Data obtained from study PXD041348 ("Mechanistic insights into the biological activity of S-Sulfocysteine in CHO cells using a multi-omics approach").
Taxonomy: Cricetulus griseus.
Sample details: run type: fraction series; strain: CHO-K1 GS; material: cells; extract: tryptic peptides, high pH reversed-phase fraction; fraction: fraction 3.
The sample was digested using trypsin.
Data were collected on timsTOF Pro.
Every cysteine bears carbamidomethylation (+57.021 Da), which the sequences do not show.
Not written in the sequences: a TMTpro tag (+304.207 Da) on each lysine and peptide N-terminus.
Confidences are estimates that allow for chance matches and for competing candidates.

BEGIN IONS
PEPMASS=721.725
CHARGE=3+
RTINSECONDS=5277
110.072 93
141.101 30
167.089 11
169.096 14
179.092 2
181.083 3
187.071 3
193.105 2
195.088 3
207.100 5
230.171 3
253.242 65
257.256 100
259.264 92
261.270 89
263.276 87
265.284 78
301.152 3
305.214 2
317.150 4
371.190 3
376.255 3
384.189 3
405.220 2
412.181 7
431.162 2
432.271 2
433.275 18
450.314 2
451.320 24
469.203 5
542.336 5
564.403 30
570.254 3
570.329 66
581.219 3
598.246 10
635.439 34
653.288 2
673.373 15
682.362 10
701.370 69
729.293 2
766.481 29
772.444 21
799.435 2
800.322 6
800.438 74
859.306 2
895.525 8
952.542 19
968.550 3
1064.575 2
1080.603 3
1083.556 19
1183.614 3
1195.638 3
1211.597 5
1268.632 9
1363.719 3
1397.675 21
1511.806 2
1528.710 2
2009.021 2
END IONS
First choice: AGHMVPADQGEMALK (0.99)
Mods: only the fixed ones | Elemental formula: C81[13C]14H157N21[15N]4O27S2 | Intensity explained: 52% | Cleavages seen: 13 of 14 | Protein's organism: Cricetulus griseus | Residues the ladder does not order: P6-A7
What each peak is: 110.072 = Imm-H; 141.101 = internal PA-28; 169.096 = internal PA; 187.071 = internal AD; 195.088 = internal GH; 305.214 = whole tag; 376.255 = b1; 412.181 = internal PADQ; 433.275 = b2; 451.320 = y1; 469.203 = internal PADQG; 542.336 = a3; 564.403 = y2; 570.329 = b3; 598.246 = internal PADQGE; 635.439 = y3; 673.373 = a4; 682.362 = y10(2+); 701.370 = b4; 766.481 = y4; 772.444 = a5; 800.438 = b5; 895.525 = y5; 952.542 = y6; 1080.603 = y7; 1083.556 = b8; 1195.638 = y8; 1268.632 = b10; 1363.719 = y10; 1397.675 = b11; 1528.710 = b12